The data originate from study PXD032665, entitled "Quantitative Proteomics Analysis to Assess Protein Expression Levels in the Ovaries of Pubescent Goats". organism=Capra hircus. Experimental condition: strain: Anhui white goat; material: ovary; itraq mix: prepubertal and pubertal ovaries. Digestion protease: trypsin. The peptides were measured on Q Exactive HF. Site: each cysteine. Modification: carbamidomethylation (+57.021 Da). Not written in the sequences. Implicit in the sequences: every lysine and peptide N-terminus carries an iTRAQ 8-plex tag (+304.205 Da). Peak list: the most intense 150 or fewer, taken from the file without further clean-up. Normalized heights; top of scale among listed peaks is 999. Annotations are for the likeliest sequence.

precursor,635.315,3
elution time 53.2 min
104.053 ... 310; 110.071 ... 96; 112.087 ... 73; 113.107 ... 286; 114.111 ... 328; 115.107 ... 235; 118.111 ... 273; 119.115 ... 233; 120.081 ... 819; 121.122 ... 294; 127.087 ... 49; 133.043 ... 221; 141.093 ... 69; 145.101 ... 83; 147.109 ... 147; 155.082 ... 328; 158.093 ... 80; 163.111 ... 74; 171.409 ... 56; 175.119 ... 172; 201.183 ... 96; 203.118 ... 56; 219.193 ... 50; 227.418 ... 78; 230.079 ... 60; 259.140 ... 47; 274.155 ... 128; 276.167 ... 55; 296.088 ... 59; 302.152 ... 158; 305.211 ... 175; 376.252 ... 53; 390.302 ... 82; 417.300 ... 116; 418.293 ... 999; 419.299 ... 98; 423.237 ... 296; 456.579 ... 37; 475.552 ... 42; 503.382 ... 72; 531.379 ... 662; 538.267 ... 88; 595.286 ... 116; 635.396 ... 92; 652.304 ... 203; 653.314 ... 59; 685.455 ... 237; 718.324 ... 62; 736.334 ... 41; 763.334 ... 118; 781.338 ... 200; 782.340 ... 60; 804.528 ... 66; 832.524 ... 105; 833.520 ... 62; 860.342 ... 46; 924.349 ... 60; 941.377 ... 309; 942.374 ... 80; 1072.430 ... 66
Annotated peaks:
| m/z | ion |
|---|---|
| 175.119 | y1 +R |
| 276.167 | y2 +T |
| 423.237 | y3 +F |
| 538.267 | y4 +D |
| 595.286 | y5 +G |
| 652.304 | y6 +G |
| 781.338 | y7 +Q[+0.9840] |
| 941.377 | y8 +C |
| 1072.430 | y9 +M |
| 418.293 | b1 +I |
| 531.379 | b2 +I |
| 685.455 | b4 +PG |
| 832.524 | b5 +F |
| 158.093 | y1-NH3 |
| 259.140 | y2-NH3 |
| 203.118 | y3-H2O++ |
| 763.334 | y7-H2O |
| 924.349 | y8-NH3 |
| 390.302 | a1 |
| 503.382 | a2 |
| 804.528 | a5 |
| 127.087 | int(PG-CO) |
| 155.082 | int(PG) |
| 230.079 | int(GGD) |
| 302.152 | int(PGF) |
| 104.053 | imm M |
| 112.087 | imm R-NH3 |
| 133.043 | imm C(cam) |
| 305.211 | whole tag |
| 113.107 | tag reporter |
| 114.111 | tag reporter |
| 115.107 | tag reporter |
| 118.111 | tag reporter |
| 119.115 | tag reporter |
| 121.122 | tag reporter |
| 419.299 | b1 isotope |
| 782.340 | y7 isotope |
| 833.520 | b5 isotope |
| 942.374 | y8 isotope |
ID: IIPGFMCQ[+0.9840]GGDFTR
Probability: 0.99
Modifications: deamidation on Q8; Elemental formula: C77[13C]7H130N21[15N]O24S2; Monoisotopic mass: 1902.9275 Da; Precursor neutral mass: 1902.923 Da; Order not fixed by the main ion series: P3-G4